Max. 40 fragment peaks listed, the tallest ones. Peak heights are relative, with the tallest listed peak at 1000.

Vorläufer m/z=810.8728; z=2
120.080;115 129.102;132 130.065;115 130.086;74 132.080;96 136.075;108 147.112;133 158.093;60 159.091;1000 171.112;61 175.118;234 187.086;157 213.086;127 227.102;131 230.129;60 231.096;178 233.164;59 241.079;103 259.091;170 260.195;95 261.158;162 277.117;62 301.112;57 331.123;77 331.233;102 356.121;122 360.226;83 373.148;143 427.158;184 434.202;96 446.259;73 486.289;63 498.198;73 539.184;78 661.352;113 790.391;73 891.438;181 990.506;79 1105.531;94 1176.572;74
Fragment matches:
147.112: y(1) +K
260.195: y(2) +L
331.233: y(3) +A
446.259: y(4) +D
661.352: y(6) +TN
790.391: y(7) +E
891.438: y(8) +T
990.506: y(9) +V
1105.531: y(10) +D
1176.572: y(11) +A
259.091: b(2) +EE
129.102: y(1)-H2O
130.086: y(1)-NH3
241.079: b(2)-H2O
427.158: b(3)-H2O
498.198: b(4)-H2O
231.096: a(2)
301.112: internal NDA
331.123: internal TND
373.148: internal WAD
159.091: imm(W)
Plausible peptides:
1. EEWADVTETNDALK [0.99]
Modified residues: none | Precursor error: -0.3 ppm | Explained intensity: 62% | Bond coverage: 11 of 13 | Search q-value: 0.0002 | Protein: Synaptobrevin homolog YKT6 (YKT6, P36015) | Species: Saccharomyces cerevisiae | Neutral mass: 1619.731 Da | Residues whose order the peaks leave open: T9-N10

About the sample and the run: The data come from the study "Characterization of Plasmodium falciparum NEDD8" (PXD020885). Sample: Saccharomyces cerevisiae. Sample conditions: strain: BY4741; material: anti-HA immunoprecipitate of cell lysate; genotype: rub1 deletion expressing HA-tagged P. falciparum NEDD8; treatment: anti-HA immunoprecipitation; medium: YPD; extract: in-gel tryptic digest. The enzyme used for digestion was trypsin. Run on Q Exactive HF, fragmented with HCD.